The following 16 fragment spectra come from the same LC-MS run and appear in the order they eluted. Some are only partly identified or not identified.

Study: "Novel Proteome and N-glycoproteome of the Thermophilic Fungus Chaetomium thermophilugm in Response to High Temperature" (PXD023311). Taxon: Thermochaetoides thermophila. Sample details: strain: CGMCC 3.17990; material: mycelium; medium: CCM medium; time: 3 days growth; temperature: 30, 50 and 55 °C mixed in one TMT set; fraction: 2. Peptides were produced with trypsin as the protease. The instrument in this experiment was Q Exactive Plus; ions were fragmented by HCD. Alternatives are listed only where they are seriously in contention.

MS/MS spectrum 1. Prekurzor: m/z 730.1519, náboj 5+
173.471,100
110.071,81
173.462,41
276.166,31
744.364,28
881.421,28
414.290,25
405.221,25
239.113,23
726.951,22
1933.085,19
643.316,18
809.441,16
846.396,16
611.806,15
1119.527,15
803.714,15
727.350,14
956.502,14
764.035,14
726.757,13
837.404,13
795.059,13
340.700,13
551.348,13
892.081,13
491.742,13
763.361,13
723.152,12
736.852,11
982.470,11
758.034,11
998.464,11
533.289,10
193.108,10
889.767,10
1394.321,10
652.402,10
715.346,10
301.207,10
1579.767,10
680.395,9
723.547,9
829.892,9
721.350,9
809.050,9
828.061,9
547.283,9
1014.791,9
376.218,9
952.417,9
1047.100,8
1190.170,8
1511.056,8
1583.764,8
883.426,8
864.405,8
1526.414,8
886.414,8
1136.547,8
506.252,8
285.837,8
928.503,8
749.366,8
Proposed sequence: [TMT6plex]-AIHEEFHEHHRPQSSHTHTHTHTHTETR
Assignment confidence: 0.99
PTMs: a TMT 6/10/11-plex tag on the N-terminus | Chemical formula: C152[13C]4H229N54[15N]O48 | Matched intensity: 47% | Specificity: one end was not made by the enzyme
What each peak is: immonium H 110.07, internal HT 239.11, y2 276.17, b1 301.21, b4(2+) 340.70, b5(2+) 405.22, b2 414.29, y8(2+) 491.74, y4 506.25, b7(2+) 547.28, b3 551.35, b8(2+) 611.81, y5 643.32, a4 652.40, b4 680.40, y6 744.36, y19(3+) 763.36, b17(3+) 764.04, y20(3+) 809.05, b5 809.44, y7 881.42, a6 928.50, b6 956.50, y8 982.47, y9 1119.53, b17-H2O(2+) 1136.55

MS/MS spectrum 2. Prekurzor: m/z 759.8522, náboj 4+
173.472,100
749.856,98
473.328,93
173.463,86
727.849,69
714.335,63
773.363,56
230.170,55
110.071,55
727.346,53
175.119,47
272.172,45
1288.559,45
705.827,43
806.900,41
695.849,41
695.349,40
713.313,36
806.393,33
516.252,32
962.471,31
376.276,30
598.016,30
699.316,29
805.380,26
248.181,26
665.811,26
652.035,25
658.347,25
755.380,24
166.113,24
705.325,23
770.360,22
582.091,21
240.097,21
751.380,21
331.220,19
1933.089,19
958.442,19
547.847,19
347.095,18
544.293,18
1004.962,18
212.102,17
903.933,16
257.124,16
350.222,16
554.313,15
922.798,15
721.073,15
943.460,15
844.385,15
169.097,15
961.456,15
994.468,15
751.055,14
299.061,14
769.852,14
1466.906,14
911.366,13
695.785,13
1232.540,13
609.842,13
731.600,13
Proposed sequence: [TMT6plex]-EGGAGGDANASDGHLAPPSDGSAGNAQN[Deamidated]RR
Assignment confidence: 0.75
Could also be: [TMT6plex]-EGGAGGDANASDGHLAPPSDGSAGN[Deamidated]AQNRR [0.10]; something unlisted [0.15]
What each peak is (best match): immonium H 110.07, y2(2+) 166.11, y1 175.12, whole tag 230.17, internal ANA 257.12, y2 331.22, y10(2+) 516.25, b4 544.29, y13(2+) 665.81, y14-H2O(2+) 705.33, y14-NH3(2+) 705.83, b14(2+) 713.31, y14(2+) 714.34, y15(2+) 749.86, b15(2+) 769.85, b15(2+) iso1 770.36, b7 773.36, b16(2+) 805.38, y16(2+) 806.39, y16(2+) iso1 806.90, b9 958.44, b13 1288.56

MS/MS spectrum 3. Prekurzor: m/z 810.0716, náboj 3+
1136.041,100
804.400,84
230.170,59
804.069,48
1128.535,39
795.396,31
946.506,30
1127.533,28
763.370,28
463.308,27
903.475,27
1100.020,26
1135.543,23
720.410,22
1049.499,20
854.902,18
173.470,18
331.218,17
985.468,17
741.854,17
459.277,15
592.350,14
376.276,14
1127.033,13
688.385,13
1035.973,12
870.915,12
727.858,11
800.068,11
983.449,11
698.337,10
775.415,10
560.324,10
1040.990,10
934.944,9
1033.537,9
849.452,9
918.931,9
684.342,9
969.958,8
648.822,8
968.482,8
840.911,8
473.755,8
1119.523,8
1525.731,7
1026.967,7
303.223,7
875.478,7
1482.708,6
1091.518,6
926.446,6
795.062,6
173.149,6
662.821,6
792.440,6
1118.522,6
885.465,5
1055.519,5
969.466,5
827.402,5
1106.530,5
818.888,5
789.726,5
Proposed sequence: not identified

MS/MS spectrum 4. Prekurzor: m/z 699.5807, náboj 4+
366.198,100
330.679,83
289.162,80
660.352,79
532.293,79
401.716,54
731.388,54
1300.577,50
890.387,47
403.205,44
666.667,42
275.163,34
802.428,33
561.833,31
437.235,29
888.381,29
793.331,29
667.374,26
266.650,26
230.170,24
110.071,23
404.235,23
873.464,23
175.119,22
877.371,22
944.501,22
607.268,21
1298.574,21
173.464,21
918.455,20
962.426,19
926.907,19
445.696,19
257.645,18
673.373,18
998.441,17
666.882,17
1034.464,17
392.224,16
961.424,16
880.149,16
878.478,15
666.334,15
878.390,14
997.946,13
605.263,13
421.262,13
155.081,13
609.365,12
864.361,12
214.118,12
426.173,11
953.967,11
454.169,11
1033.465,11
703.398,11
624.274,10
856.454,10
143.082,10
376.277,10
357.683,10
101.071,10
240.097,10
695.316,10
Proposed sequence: [TMT6plex]-SSQQAAAAVSNDHPGANAPGESN[Deamidated]NNR as its M+1 isotope
Assignment confidence: 0.90
PTMs: a TMT 6/10/11-plex tag on the N-terminus and deamidation on N23 | Chemical formula: C108[13C]4H177N38[15N]O45 | Matched intensity: 39%
What each peak is: immonium Q 101.07, immonium H 110.07, y1 175.12, internal AAA 214.12, whole tag 230.17, y2 289.16, y3 403.21, b2 404.24, internal SNDH 454.17, b3 532.29, y5 605.26, b4 660.35, a5 703.40, b5 731.39, b6 802.43, b7 873.46, y8 888.38, b8 944.50, b18(2+) 953.97, y19(2+) 961.42, y13 1298.57

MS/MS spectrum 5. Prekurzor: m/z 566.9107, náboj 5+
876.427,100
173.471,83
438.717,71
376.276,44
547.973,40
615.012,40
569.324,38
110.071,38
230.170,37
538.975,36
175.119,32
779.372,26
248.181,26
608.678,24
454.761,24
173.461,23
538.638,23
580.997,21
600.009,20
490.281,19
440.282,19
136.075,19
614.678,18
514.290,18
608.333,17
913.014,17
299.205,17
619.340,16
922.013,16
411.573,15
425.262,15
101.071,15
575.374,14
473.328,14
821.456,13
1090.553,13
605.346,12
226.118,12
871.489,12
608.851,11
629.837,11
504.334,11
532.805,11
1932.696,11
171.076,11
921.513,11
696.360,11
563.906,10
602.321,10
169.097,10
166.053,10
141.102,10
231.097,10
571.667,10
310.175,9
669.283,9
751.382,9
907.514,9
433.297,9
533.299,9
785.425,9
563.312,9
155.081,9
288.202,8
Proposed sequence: [TMT6plex]-RAPAPGEAPRPPNTVTIPC[Carbamidomethyl]H[Carbamidomethyl]HIR
Assignment confidence: 0.75
Could also be: something unlisted [0.25]
What each peak is: immonium H 110.07, internal AP-CO 141.10, internal PG 155.08, internal AP 169.10, y1 175.12, internal APG 226.12, whole tag 230.17, y2 288.20, y4(2+) 310.18, b10(3+) 411.57, y3 425.26, y6(2+) 438.72, b2-NH3 440.28, b7(2+) 454.76, b8(2+) 490.28, b13(3+) 514.29, b14(3+) 547.97, precursor-H2O(5+) 563.31, b15(3+) 581.00, y4-NH3 602.32, b16(3+) 614.68, b16(3+) iso1 615.01, y4 619.34, y12(2+) 751.38, y5 779.37, b14(2+) 821.46, y6 876.43, b16(2+) 921.51, b16(2+) iso1 922.01, y8 1090.55

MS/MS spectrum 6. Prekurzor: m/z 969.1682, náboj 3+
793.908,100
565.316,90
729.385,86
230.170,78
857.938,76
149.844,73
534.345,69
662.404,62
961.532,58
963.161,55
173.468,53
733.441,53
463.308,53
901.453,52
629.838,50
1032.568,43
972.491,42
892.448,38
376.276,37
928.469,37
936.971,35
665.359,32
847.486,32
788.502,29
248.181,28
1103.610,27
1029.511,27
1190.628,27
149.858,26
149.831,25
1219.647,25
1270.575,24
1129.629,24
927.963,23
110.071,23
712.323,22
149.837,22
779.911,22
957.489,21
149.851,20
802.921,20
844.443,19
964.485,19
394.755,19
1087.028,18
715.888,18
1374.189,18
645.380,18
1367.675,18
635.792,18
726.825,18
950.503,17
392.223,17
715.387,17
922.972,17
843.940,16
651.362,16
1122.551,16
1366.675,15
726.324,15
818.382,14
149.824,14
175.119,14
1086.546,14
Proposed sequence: [TMT6plex]-SNK[TMT6plex]PEDEAQEQSAANNAQASK[TMT6plex] as its M+1 isotope
Assignment confidence: 0.99
PTMs: a TMT 6/10/11-plex tag on the N-terminus, a TMT 6/10/11-plex tag on K3 and a TMT 6/10/11-plex tag on K21 | Chemical formula: C111[13C]12H201N32[15N]3O45 | Matched intensity: 65%
What each peak is: whole tag 230.17, y1 376.28, b3(2+) 394.76, y2 463.31, y3 534.35, b6(2+) 565.32, b7(2+) 629.84, y4-NH3 645.38, y4 662.40, b8(2+) 665.36, b9(2+) 729.39, y5 733.44, b3 788.50, b10(2+) 793.91, y6 847.49, b11(2+) 857.94, b12-H2O(2+) 892.45, b12(2+) 901.45, b13-H2O(2+) 927.96, b13-H2O(2+) iso1 928.47, b13(2+) 936.97, y7 961.53, precursor-NH3(3+) 963.16, b14(2+) 972.49, b15(2+) 1029.51, y8 1032.57, y9 1103.61, b6 1129.63, y10 1190.63

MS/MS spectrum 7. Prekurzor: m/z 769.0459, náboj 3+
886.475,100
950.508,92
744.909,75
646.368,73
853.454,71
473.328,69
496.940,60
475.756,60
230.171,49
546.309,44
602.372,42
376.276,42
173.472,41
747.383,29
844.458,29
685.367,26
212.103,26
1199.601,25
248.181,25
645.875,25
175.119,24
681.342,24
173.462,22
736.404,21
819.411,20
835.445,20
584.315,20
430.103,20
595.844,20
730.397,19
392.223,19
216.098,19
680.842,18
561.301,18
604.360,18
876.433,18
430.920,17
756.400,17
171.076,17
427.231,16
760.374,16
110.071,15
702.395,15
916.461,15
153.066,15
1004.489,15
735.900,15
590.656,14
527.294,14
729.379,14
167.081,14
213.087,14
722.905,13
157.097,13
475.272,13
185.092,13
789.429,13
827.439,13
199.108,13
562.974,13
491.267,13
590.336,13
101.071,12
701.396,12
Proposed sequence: [TMT6plex]-GTTTN[Deamidated]NGQTPTDPSGGQVSVR as its M+1 isotope
Assignment confidence: 0.80
Could also be: something unlisted [0.20]
What each peak is: immonium Q 101.07, y1 175.12, whole tag 230.17, b4 590.34, y7-NH3 685.37, y7 702.40, y8 789.43, b6 819.41, b7 876.43, y9 886.48, b8 1004.49, y12 1199.60

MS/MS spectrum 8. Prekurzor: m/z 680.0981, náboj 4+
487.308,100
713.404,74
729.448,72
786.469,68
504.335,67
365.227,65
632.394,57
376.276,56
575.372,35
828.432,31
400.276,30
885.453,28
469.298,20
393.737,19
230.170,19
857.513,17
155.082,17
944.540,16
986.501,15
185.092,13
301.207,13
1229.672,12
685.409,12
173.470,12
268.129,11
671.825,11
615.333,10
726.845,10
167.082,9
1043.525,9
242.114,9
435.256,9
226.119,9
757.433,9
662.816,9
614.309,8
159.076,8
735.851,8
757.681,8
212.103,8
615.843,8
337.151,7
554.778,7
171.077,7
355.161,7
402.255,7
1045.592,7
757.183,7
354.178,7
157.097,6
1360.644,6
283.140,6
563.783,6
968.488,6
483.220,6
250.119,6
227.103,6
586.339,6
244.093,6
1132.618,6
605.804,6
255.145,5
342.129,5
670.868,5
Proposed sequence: [TMT6plex]-AVSPEN[Deamidated]GTGTTDQPSTSAGPGAQK[TMT6plex]
Assignment confidence: 0.99
PTMs: a TMT 6/10/11-plex tag on the N-terminus, deamidation on N6 and a TMT 6/10/11-plex tag on K24 | Chemical formula: C107[13C]8H187N29[15N]2O44 | Matched intensity: 83%
What each peak is: internal GP 155.08, internal SP-CO 157.10, internal GT 159.08, internal SP-H2O 167.08, internal SP 185.09, internal GPG 212.10, internal QP 226.12, internal PE 227.10, whole tag 230.17, internal DQ 244.09, internal AGPG 283.14, b1 301.21, internal PEN[Deamidated] 342.13, internal PGAQ 354.18, y5(2+) 365.23, y1 376.28, y6(2+) 393.74, b2 400.28, b3-H2O 469.30, b3 487.31, y2 504.34, y3 575.37, y11(2+) 615.33, y4 632.39, a5 685.41, b5 713.40, y5 729.45, y6 786.47, b6 828.43, y7 857.51, b7 885.45, y8 944.54, b8-H2O 968.49, b8 986.50, b9 1043.53, y9 1045.59, y10 1132.62, y11 1229.67, b12 1360.64

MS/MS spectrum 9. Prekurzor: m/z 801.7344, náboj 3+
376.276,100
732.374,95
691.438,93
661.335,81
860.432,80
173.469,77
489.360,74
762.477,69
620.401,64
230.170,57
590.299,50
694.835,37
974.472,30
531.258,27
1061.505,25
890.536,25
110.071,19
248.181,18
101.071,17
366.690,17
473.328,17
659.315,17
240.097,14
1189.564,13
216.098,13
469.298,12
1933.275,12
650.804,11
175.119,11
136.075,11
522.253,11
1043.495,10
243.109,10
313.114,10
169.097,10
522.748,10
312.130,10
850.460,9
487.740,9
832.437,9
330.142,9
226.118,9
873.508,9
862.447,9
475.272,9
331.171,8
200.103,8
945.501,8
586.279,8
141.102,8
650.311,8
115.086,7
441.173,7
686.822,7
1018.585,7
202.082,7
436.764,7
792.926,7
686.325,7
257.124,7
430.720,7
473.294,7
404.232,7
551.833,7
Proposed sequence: [TMT6plex]-EPHEHSDQIPHDEMLK[TMT6plex] as its M+3 isotope
Assignment confidence: 0.30
Could also be: [TMT6plex]-EPHEHSDQ[Deamidated]IPHDEMLK[TMT6plex] as its M+2 isotope [0.20]; something unlisted [0.50]
What each peak is (best match): immonium Q 101.07, immonium H 110.07, whole tag 230.17, y1 376.28, y2 489.36, y3 620.40

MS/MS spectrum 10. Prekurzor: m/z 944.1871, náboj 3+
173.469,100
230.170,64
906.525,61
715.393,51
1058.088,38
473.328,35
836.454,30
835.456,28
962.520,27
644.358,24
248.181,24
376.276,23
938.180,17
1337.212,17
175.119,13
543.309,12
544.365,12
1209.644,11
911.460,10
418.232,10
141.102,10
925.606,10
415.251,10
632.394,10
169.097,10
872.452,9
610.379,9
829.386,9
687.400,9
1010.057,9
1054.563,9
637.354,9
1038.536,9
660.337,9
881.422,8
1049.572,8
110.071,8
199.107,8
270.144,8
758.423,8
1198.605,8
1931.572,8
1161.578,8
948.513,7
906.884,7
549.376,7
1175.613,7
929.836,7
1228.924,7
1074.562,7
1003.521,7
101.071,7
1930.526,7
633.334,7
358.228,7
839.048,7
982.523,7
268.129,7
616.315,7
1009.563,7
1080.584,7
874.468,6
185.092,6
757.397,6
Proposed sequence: [TMT6plex]-GQQTAPPEQTNNAK[TMT6plex]PAQSFK[TMT6plex] as its M+1 isotope
Assignment confidence: 0.99
PTMs: a TMT 6/10/11-plex tag on the N-terminus, a TMT 6/10/11-plex tag on K14 and a TMT 6/10/11-plex tag on K20 | Chemical formula: C115[13C]12H204N31[15N]3O38 | Matched intensity: 42%
What each peak is: immonium Q 101.07, whole tag 230.17, internal TAP 270.14, y1 376.28, b2 415.25, b3 543.31, y3 610.38, y7(2+) 632.39, b4 644.36, a5 687.40, b5 715.39, y6 906.53, precursor-NH3(3+) 938.18, b14(2+) 962.52, y14(2+) 1009.56, y14(2+) iso1 1010.06, b8 1038.54, y15-NH3(2+) 1049.57, y15(2+) 1058.09

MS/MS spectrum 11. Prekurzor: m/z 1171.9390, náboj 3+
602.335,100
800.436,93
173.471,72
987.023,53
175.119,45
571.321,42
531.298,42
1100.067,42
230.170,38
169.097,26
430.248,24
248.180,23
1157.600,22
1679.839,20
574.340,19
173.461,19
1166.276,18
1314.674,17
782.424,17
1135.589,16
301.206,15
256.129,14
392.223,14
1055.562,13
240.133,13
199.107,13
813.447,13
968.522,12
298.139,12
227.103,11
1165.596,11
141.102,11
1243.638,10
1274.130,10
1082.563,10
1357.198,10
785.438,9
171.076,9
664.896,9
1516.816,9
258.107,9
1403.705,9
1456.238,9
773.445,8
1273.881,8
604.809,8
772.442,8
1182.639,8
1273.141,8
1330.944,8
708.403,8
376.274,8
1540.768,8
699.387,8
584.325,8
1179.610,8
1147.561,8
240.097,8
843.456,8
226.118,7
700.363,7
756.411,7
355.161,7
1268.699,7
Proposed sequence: [TMT6plex]-AETAPTPASTSAPEPEETTSTGK[TMT6plex]LEPALDR as its M+1 isotope
Assignment confidence: 0.99
PTMs: a TMT 6/10/11-plex tag on the N-terminus and a TMT 6/10/11-plex tag on K23 | Chemical formula: C144[13C]8H248N36[15N]2O56 | Matched intensity: 69%
What each peak is: internal AP-CO 141.10, internal AP 169.10, y1 175.12, internal PT 199.11, internal PE 227.10, whole tag 230.17, internal PAS 256.13, internal APE 298.14, b1 301.21, b2 430.25, b3 531.30, y5 571.32, a4 574.34, b4-H2O 584.33, b4 602.34, y10(2+) 664.90, b5 699.39, y6 700.36, y11(2+) 708.40, a6 772.44, a6 iso1 773.45, b6-H2O 782.42, b6 800.44, y7 813.45, b8 968.52, y16(2+) 987.02, b9 1055.56, y18(2+) 1100.07, y19(2+) 1135.59, precursor-H2O(3+) 1165.60, b11 1243.64, y22(2+) 1273.14, b12 1314.67, y24(2+) 1357.20, y26(2+) 1456.24, b14 1540.77

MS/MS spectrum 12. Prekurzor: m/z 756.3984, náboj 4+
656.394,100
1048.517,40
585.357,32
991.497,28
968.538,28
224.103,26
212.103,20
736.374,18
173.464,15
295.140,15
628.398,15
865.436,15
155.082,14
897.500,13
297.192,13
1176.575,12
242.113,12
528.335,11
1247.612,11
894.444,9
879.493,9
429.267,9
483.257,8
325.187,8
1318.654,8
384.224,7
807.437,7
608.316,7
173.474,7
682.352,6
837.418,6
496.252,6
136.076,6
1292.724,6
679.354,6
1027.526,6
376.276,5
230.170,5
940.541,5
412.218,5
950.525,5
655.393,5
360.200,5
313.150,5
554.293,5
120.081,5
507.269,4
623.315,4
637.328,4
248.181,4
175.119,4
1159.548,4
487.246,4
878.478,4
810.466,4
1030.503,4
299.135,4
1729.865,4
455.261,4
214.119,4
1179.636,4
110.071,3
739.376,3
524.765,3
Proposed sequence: [TMT6plex]-AGAVGAPGSAPGGLPGSGLAAQGPGTGATFGQR as its M+1 isotope
Assignment confidence: 0.99
PTMs: a TMT 6/10/11-plex tag on the N-terminus | Chemical formula: C127[13C]4H210N39[15N]O42 | Matched intensity: 83%
What each peak is: immonium F 120.08, internal PG 155.08, y1 175.12, internal PGG 212.10, internal PGS-H2O 224.10, whole tag 230.17, internal PGS 242.11, internal PGSG 299.14, internal APGS 313.15, internal VGAP 325.19, y3 360.20, internal LAAQ 384.22, internal PGSGL 412.22, b3 429.27, internal PGSGLA 483.26, y10-H2O(2+) 487.25, y10(2+) 496.25, y4 507.27, y11(2+) 524.77, b4 528.34, b5 585.36, y5 608.32, a6 628.40, b6 656.39, y6 679.35, y7 736.37, b8 810.47, y8 837.42, y19(2+) 865.44, b9-H2O 879.49, y9 894.44, b9 897.50, a10 940.54, b10-H2O 950.53, b10 968.54, y10 991.50, y23(2+) 1027.53, y11-H2O 1030.50, y11 1048.52, y12-NH3 1159.55, y12 1176.58, b13 1179.64, y13 1247.61, b14 1292.72, y14 1318.65, y19 1729.87

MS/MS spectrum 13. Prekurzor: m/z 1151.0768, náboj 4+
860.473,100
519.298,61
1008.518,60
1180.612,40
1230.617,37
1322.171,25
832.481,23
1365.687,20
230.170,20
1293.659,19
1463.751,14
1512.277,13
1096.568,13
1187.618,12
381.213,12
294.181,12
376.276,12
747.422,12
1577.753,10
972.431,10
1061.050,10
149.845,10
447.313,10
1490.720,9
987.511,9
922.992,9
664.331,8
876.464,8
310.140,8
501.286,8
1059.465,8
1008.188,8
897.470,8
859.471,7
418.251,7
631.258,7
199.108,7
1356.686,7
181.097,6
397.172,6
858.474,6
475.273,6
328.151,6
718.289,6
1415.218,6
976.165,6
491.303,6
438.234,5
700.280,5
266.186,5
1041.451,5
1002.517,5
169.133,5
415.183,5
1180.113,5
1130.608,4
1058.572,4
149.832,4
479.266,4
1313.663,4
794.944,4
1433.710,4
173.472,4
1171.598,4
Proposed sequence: [TMT6plex]-STTPPFPTESTDSPPVSGPEPAAFEEQK[TMT6plex]PQEEGNEAK[TMT6plex] as its M+1 isotope
Assignment confidence: 0.99
PTMs: a TMT 6/10/11-plex tag on the N-terminus, a TMT 6/10/11-plex tag on K28 and a TMT 6/10/11-plex tag on K37 | Chemical formula: C193[13C]12H314N45[15N]3O71 | Matched intensity: 84%
What each peak is: internal TP-H2O 181.10, internal TP 199.11, whole tag 230.17, internal PPV 294.18, internal PTE-H2O 310.14, internal PTE 328.15, y1 376.28, internal SPPV 381.21, internal DSPP 397.17, internal PTES 415.18, b2 418.25, internal PPVSG 438.23, y2 447.31, a3 491.30, b3-H2O 501.29, b3 519.30, internal PTESTD 631.26, y5 747.42, a6 832.48, y11(2+) 858.47, b6 860.47, y6 876.46, y12(2+) 922.99, y23(3+) 976.17, y13(2+) 987.51, y24(3+) 1008.52, b8 1058.57, y14(2+) 1061.05, y15(2+) 1096.57, y17-H2O(2+) 1171.60, y17(2+) 1180.61, b9 1187.62, y9 1230.62, y19(2+) 1293.66, y20-NH3(2+) 1313.66, y20(2+) 1322.17, y21-H2O(2+) 1356.69, y21(2+) 1365.69, y22(2+) 1415.22, y23(2+) 1463.75, b12 1490.72, y24(2+) 1512.28, b13 1577.75

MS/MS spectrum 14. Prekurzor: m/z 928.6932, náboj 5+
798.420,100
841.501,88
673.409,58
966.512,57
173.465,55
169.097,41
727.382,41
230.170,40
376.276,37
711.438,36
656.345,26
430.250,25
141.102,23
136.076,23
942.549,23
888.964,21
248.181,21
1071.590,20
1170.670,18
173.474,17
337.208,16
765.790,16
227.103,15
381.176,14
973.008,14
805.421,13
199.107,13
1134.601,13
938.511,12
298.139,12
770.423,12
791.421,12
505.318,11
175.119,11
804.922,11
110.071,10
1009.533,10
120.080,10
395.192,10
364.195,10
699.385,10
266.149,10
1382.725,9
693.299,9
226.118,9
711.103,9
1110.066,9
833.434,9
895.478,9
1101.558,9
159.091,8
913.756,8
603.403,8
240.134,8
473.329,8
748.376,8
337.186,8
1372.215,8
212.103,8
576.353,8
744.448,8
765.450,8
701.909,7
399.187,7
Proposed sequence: [TMT6plex]-AEPEAAPAPAPEPATEEDK[TMT6plex]TPALPAETAASVVETPAPAEK[TMT6plex] as its M+1 isotope
Assignment confidence: 0.90
PTMs: a TMT 6/10/11-plex tag on the N-terminus, a TMT 6/10/11-plex tag on K19 and a TMT 6/10/11-plex tag on K40 | Chemical formula: C196[13C]12H332N45[15N]3O70 | Matched intensity: 62%
What each peak is: internal AP-CO 141.10, internal AP 169.10, internal TP 199.11, internal EP 227.10, whole tag 230.17, internal AAP 240.13, internal PAP 266.15, internal PEA 298.14, internal APAP 337.19, y4(2+) 337.21, y1 376.28, internal PAPE 395.19, internal EPAT 399.19, b2 430.25, y2 505.32, y3 576.35, b4 656.35, y4 673.41, a5 699.39, b5 727.38, y5 744.45, a6 770.42, b6 798.42, y6 841.50, b7 895.48, a8 938.51, y7 942.55, b8 966.51, y8 1071.59, b10 1134.60

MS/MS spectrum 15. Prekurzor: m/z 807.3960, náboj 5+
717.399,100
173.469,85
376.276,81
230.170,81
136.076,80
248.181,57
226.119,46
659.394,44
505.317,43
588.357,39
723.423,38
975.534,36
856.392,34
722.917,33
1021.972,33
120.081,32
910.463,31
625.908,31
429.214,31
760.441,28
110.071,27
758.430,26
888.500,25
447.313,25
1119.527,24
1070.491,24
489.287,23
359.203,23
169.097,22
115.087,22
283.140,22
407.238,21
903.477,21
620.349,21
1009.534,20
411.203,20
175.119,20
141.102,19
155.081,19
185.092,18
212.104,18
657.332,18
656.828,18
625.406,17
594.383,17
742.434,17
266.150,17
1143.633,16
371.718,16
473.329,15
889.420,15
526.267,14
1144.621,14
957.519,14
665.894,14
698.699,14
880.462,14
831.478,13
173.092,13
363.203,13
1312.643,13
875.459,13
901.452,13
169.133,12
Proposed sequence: [TMT6plex]-TASVATAGSPAPQPPFSPPPAYPGQPNDNSYPDEK[TMT6plex] with a sodium ion in place of a proton (+21.982 Da) (unlocalised)
Assignment confidence: 0.40
Could also be: something unlisted [0.60]
What each peak is: immonium F 120.08, immonium Y 136.08, internal PA-CO 141.10, internal PG 155.08, internal PA 169.10, internal AT 173.09, internal SP 185.09, internal PN 212.10, internal PQ 226.12, whole tag 230.17, internal PAP 266.15, internal PGQ 283.14, y4(2+) 359.20, internal PPPA 363.20, y1 376.28, internal PPFS 429.21, b3 489.29, y2 505.32, internal PPFSP 526.27, b4 588.36, y3 620.35, b5 659.39, y4 717.40, b6-H2O 742.43, b6 760.44, b7 831.48, y13(2+) 856.39, y5 880.46, b8 888.50, b9-H2O 957.52, b9 975.53, y16(2+) 1021.97, y17(2+) 1070.49

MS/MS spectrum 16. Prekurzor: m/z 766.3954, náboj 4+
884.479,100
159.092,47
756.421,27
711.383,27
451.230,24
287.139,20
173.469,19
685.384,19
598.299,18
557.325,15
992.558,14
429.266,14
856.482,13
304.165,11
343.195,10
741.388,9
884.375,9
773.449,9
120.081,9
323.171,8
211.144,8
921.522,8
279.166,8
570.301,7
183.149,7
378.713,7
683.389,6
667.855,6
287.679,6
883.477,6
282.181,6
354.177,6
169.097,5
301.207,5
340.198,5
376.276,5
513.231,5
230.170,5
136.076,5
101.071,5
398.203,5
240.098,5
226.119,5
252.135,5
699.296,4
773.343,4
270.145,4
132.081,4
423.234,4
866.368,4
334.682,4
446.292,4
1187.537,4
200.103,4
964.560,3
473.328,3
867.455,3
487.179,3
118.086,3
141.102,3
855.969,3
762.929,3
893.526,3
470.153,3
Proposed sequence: [TMT6plex]-AQQQAQPPQQFLPLAPATQN[Deamidated]GEGQWV
Assignment confidence: 0.80
Could also be: something unlisted [0.20]
What each peak is: immonium Q 101.07, y1 118.09, immonium F 120.08, internal AP-CO 141.10, immonium W 159.09, internal AP 169.10, internal LP-CO 183.15, internal QA 200.10, internal LP 211.14, internal QP 226.12, whole tag 230.17, internal PAT-H2O 252.14, internal PAT 270.15, internal PLA 282.18, b1 301.21, y2 304.17, internal QPP 323.17, internal PQQ 354.18, internal PATQ 398.20, b2 429.27, internal QPPQ 451.23, internal PATQN[Deamidated] 513.23, b3 557.33, internal PPQQF 598.30, b4 685.38, internal PPQQFL 711.38, b5 756.42, a6 856.48, b6-NH3 867.46, b6 884.48, y11 1187.54